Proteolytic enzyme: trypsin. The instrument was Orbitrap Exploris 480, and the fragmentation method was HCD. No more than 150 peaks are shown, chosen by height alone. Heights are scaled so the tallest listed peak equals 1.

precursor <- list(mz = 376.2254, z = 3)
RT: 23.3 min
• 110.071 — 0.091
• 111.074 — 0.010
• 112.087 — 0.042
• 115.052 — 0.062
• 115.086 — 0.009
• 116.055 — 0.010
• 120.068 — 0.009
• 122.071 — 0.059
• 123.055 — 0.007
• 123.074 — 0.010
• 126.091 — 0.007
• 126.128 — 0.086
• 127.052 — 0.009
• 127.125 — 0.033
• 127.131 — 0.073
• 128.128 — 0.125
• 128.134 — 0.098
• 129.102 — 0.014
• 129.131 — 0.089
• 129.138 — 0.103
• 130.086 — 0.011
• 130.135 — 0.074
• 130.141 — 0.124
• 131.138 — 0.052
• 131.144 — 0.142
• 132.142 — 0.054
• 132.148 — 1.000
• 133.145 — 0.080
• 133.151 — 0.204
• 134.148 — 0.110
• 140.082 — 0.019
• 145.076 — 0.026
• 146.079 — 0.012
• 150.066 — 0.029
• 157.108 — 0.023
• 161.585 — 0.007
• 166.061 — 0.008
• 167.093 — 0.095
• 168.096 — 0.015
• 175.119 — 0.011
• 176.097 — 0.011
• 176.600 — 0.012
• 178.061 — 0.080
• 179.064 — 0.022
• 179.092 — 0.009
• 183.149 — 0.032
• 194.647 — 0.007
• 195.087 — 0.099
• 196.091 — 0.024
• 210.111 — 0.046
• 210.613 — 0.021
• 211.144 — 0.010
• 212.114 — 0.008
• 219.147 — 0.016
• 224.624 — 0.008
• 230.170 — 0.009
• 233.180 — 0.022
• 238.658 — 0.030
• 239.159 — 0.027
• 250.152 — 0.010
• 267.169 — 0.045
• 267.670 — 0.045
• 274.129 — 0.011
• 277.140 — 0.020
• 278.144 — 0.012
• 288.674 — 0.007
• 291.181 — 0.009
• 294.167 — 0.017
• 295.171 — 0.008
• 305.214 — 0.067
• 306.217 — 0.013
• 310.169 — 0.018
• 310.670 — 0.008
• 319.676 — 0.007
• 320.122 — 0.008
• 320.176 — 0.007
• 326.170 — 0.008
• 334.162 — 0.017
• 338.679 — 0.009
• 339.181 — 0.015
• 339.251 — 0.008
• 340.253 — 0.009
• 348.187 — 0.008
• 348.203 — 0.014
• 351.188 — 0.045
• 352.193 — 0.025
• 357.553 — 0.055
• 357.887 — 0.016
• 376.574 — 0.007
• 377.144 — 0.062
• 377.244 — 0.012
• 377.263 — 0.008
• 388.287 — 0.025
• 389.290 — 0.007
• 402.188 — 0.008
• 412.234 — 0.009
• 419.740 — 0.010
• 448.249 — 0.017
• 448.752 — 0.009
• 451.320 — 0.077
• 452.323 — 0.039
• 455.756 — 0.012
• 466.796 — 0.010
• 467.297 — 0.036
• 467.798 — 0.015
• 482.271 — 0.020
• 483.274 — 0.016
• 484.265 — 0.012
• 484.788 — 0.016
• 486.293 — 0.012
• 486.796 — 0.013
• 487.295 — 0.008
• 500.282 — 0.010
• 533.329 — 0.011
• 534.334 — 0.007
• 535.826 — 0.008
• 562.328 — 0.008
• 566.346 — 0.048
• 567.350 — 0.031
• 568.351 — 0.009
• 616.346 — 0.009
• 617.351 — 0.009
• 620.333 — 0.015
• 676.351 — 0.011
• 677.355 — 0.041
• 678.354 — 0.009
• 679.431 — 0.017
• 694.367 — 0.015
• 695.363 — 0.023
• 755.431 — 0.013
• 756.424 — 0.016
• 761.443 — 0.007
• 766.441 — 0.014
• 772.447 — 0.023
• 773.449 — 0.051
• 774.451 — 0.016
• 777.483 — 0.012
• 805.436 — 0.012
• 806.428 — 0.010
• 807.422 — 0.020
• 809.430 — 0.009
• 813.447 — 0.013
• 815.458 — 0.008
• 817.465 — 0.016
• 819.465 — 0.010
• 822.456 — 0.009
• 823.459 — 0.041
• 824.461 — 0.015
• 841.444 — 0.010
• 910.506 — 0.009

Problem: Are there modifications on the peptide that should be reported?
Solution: Yes. Modification(s): a TMTpro tag on K7.

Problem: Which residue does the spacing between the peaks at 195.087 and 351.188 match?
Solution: Delta = 156.101; match: arginine (R) (residue mass 156.101).

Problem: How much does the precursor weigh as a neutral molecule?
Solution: 1125.654 Da, the result of (m/z minus 1.00728) times 3.

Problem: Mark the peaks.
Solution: 451.32 [y1 +K(tmtpro)], 566.35 [y2 +D], 679.43 [y3 +L], 466.80 [y5 2+ +RP], 195.09 [b2 +GH], 351.19 [b3 +R], 176.10 [b3 2+], 224.62 [b4 2+ +P], 676.35 [b6 +LD], 338.68 [b6 2+], 334.16 [b3-NH3], 167.09 [a2], 326.17 [int(PLD)], 482.27 [int(RPLD)], 110.07 [immonium H], 112.09 [immonium R-NH3], 305.21 [cleaved tag], 126.13 [reporter ion], 127.13 [reporter ion], 127.13 [reporter ion], 128.13 [reporter ion], 128.13 [reporter ion], 129.13 [reporter ion], 129.14 [reporter ion], 130.14 [reporter ion], 130.14 [reporter ion], 131.14 [reporter ion], 131.14 [reporter ion], 132.14 [reporter ion], 132.15 [reporter ion], 133.15 [reporter ion], 133.15 [reporter ion], 134.15 [reporter ion], 111.07 [immonium H isotope], 168.10 [a2 isotope], 196.09 [b2 isotope], 306.22 [cleaved tag isotope], 452.32 [y1 isotope], 567.35 [y2 isotope], 568.35 [y2 2nd isotope]

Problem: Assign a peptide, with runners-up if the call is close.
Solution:
1) GHRPLDK(tmtpro) [95%]

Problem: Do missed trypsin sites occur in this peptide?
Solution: No missed sites.